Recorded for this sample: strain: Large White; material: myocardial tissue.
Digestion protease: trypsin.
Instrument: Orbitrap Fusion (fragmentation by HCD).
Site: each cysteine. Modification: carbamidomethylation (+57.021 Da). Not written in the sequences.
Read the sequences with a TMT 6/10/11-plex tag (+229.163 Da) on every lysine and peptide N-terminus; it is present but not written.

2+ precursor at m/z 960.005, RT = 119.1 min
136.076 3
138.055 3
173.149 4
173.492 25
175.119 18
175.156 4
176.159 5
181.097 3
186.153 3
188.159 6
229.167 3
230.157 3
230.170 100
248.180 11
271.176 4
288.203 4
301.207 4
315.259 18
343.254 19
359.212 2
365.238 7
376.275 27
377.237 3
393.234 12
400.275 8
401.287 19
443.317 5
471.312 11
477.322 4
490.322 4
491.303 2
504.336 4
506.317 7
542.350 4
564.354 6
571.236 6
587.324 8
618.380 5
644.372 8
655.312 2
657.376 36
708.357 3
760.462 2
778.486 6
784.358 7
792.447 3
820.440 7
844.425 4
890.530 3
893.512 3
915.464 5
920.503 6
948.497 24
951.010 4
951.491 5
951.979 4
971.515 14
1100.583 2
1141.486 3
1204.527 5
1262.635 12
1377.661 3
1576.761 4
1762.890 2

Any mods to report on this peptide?
Modifications to report: none.

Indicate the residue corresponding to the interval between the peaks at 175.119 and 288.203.
A gap of 113.084 fits leucine or isoleucine (L/I), residue mass 113.084.

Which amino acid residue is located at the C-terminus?
The residue is arginine (R).

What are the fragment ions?
y1 at 175.12, y2 at 288.20, y3 at 401.29, y5 at 644.37, y8 at 971.52, y10 at 1262.64, y11 at 1377.66, y14 at 1576.76, b1 at 343.25, b2 at 400.28, b3 at 471.31, b4 at 542.35, b5 at 657.38, b6 at 820.44, b7 at 948.50, y2-NH3 at 271.18, a1 at 315.26, a3 at 443.32, a6 at 792.45, a7 at 920.50, precursor-H2O(2+) at 951.01, precursor-NH3(2+) at 951.49, internal PTEQD at 571.24, imm. Y at 136.08, whole tag at 230.17

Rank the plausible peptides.
IGAADYQPTEQDILR [near certain, 99%]

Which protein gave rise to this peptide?
Guanine nucleotide-binding protein G(o) subunit alpha (GNAO1, A0A287A9G3), residues 163 to 177.

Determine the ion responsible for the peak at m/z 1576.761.
Peak m/z 1576.761 -> y14: the last 14 residues (GAADYQPTEQDILR), charge 1+.

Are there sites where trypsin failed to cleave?
No site was missed.